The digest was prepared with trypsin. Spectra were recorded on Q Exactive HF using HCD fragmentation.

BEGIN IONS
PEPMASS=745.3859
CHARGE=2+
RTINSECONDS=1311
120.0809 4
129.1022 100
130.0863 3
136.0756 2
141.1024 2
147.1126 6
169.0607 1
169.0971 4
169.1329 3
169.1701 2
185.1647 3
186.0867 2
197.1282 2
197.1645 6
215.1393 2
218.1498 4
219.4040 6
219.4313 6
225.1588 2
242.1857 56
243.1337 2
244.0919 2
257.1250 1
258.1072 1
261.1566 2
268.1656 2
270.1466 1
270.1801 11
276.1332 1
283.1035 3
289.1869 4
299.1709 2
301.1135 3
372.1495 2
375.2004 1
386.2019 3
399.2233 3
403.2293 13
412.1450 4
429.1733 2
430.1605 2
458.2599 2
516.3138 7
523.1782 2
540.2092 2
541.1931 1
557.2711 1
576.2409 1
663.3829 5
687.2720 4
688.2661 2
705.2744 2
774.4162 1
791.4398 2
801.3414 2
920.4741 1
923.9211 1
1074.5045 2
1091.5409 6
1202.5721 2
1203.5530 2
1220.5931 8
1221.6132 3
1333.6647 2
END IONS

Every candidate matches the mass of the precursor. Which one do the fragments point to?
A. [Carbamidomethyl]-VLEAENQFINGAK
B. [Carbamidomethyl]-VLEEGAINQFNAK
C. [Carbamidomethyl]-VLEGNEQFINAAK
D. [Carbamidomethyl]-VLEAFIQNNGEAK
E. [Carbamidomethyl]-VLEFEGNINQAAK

C = [Carbamidomethyl]-VLEGNEQFINAAK.

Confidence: probable, 85%
Fragment annotation:
y1	147.11
y2	218.15
y3	289.19
y4	403.23
y5	516.31
y6	663.38
y7	791.44
y8	920.47
y10	1091.54
y11	1220.59
y12	1333.66
b2	270.18
b3	399.22
y1-NH3	130.09
y4-NH3	386.20
y7-NH3	774.42
y11-H2O	1202.57
y11-NH3	1203.55
a1	129.10
a2	242.19
internal NA	186.09
internal LE-CO	215.14
internal LE	243.13
internal NE	244.09
internal NAA	257.13
internal EQ	258.11
internal QF	276.13
internal EGN-H2O	283.10
internal INA	299.17
internal EGN	301.11
internal NEQ	372.15
internal FIN	375.20
internal GNEQ	429.17
immonium F	120.08